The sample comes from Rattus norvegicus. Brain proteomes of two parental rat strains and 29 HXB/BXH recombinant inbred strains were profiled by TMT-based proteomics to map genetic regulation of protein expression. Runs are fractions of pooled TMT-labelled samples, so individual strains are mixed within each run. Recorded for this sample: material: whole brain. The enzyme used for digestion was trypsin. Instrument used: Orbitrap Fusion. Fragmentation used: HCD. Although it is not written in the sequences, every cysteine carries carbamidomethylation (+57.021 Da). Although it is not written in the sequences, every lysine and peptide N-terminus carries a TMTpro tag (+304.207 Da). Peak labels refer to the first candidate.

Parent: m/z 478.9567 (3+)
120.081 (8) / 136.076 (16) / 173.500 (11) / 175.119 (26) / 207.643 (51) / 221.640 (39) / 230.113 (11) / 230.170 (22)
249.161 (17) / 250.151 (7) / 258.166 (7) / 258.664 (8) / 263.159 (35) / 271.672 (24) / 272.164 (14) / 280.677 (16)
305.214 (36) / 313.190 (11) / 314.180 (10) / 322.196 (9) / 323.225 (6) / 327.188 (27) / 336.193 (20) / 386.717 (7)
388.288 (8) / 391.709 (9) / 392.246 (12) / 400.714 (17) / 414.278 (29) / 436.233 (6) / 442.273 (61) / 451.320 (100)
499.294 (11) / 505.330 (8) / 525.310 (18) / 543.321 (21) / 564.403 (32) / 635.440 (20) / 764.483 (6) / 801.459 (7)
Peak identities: {"451.32": "y1", "442.27": "b1", "221.64": "b1++", "305.21": "cleaved tag", "263.16": "b2-H2O++", "564.40": "y2", "414.28": "a1", "327.19": "b3-H2O++", "543.32": "b2", "635.44": "y3", "336.19": "b3++", "525.31": "b2-H2O", "400.71": "b4++", "272.16": "b2++", "230.11": "TQ internal", "391.71": "b4-H2O++", "436.23": "b5++", "764.48": "y4"}
Peptide call: HTQEALK 0.99
Formula: C51[13C]14H109N13[15N]4O18; Calculated mass: 1433.8488 Da; Precursor error: -0.3 ppm; Explained intensity: 62%; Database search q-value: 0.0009